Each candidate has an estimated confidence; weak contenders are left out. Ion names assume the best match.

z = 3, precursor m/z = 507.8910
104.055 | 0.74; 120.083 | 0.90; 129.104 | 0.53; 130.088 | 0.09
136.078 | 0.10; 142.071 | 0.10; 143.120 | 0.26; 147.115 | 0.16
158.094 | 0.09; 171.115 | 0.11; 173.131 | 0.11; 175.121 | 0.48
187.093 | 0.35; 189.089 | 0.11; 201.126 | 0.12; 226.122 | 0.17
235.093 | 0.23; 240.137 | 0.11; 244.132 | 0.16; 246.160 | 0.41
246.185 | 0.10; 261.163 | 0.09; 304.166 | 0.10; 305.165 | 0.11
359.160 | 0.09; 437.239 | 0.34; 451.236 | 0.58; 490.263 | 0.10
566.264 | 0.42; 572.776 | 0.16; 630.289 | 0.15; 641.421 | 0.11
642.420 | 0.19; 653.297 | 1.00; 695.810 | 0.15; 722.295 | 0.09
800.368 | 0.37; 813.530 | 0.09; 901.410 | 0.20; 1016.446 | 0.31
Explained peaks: {"y1": 175.121, "y2": 304.166, "y3": 451.236, "y3++": 226.122, "y4": 566.264, "y5": 653.297, "y6": 800.368, "y7": 901.410, "y8": 1016.446, "y9++": 572.776, "y10++": 630.289, "y11++": 695.810, "b6": 722.295, "y1-NH3": 158.094, "a2": 235.093, "internal DK": 244.132, "internal DKD": 359.160, "imm(M)": 104.055, "imm(F)": 120.083}
Top candidate: MMDKDTFSDFER - 99%
Modifications: none
Molecular formula: C64H96N16O23S2
Share of listed intensity explained: 64%
Bond coverage: 11 of 11
Observed mass: 1520.651 Da

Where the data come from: Sample details: material: bacterial cells; medium: meat simulation medium; time: exponential growth phase. Enzyme: trypsin. Fragmentation was carried out by HCD, with Q Exactive HF-X as the instrument.